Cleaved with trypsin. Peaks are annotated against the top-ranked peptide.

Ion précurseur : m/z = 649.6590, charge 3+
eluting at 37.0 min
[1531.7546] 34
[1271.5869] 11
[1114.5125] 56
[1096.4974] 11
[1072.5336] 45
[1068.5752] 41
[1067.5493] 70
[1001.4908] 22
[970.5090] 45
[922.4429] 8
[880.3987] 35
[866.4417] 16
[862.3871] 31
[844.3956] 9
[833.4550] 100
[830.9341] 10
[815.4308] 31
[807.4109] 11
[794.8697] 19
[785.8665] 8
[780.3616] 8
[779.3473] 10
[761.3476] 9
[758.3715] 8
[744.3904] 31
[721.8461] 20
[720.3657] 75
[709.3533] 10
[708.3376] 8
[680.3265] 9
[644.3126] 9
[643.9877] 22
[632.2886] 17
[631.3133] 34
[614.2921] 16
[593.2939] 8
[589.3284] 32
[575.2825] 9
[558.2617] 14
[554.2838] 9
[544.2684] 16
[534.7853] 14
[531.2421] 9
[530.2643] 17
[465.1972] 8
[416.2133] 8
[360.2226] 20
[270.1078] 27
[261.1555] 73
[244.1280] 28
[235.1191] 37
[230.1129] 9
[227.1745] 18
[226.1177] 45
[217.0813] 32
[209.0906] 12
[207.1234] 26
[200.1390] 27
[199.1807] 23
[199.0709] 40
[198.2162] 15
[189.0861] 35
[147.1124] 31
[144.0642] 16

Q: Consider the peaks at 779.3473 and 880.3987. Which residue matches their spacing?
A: The spacing comes out at 101.0514. That corresponds to threonine (T), residue mass 101.0477.

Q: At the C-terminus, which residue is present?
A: Lysine, K.

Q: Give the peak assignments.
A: y(1) = 147.1124 | y(2) = 261.1555 | y(3) = 360.2226 | y(5) = 589.3284 | y(6) = 720.3657 | y(7) = 833.4550 | y(8) = 970.5090 | y(9) = 1067.5493 | y(13) = 1531.7546 | b(2) = 217.0813 | b(4) = 416.2133 | b(5) = 531.2421 | b(6) = 632.2886 | b(7) = 779.3473 | b(8) = 880.3987 | b(10) = 1114.5125 | b(11)++ = 614.2921 | y(2)-NH3 = 244.1280 | y(7)-H2O = 815.4308 | b(2)-H2O = 199.0709 | b(3)-H2O = 270.1078 | b(7)-H2O = 761.3476 | b(8)-H2O = 862.3871 | b(10)-H2O = 1096.4974 | b(14)-NH3++ = 785.8665 | a(2) = 189.0861 | p-NH3+++ = 643.9877 | internal AK = 200.1390 | internal PH-CO = 207.1234 | internal TQ = 230.1129 | internal PH = 235.1191 | internal DTFT = 465.1972

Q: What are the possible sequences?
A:
1) DTAKDTFTPHLMTQVNK (prob. 99%)
Likely interfering peptide: LLAGEALTSPNGR/2 at m/z 649.86, with b(2) = 227.1745 | y(5) = 530.2643 | y(6) = 631.3133 | y(10) = 1001.4908 | y(11) = 1072.5336